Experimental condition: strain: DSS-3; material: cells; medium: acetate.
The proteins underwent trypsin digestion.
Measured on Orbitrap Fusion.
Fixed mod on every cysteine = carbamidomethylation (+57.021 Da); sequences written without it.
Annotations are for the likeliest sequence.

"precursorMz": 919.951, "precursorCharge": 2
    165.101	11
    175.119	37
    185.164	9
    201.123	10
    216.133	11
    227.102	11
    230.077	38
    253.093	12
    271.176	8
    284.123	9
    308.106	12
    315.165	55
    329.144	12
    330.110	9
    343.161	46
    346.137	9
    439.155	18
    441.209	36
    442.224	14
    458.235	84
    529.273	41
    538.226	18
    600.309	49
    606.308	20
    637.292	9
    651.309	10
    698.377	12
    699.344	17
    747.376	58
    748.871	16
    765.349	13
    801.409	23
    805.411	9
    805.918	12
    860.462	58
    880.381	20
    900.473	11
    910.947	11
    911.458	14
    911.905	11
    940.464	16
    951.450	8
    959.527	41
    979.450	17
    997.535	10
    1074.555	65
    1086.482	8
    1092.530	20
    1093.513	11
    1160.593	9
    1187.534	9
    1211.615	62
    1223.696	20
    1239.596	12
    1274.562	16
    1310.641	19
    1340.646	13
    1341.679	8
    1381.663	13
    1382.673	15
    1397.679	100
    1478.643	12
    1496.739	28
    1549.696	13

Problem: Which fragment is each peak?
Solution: 175.119 is y1 +R; 458.235 is y4 +PGE; 529.273 is y5 +A; 600.309 is y6 +A; 747.376 is y7 +F; 860.462 is y8 +L; 959.527 is y9 +V; 1074.555 is y10 +D; 1211.615 is y11 +H; 606.308 is y11++; 1340.646 is y12 +E; 1397.679 is y13 +G; 699.344 is y13++; 1496.739 is y14 +V; 748.871 is y14++; 805.411 is y15++ +I; 230.077 is b3 +GGD; 343.161 is b4 +I; 442.224 is b5 +V; 765.349 is b8 +GEH; 880.381 is b9 +D; 979.450 is b10 +V; 1092.530 is b11 +L; 1239.596 is b12 +F; 1310.641 is b13 +A; 1381.663 is b14 +A; 441.209 is y4-NH3; 315.165 is a4; 951.450 is a10; 910.947 is p-H2O++; 253.093 is int. HD; 284.123 is int. PGE; 439.155 is int. GEHD; 805.918 is y15++ isotope; 1382.673 is b14 isotope

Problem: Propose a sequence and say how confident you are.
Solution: GGDIVGEHDVLFAAPGER [0.99]

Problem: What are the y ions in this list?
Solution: y1, y4, y5, y6, y7, y8, y9, y10, y11, y12, y13, y14 and y15.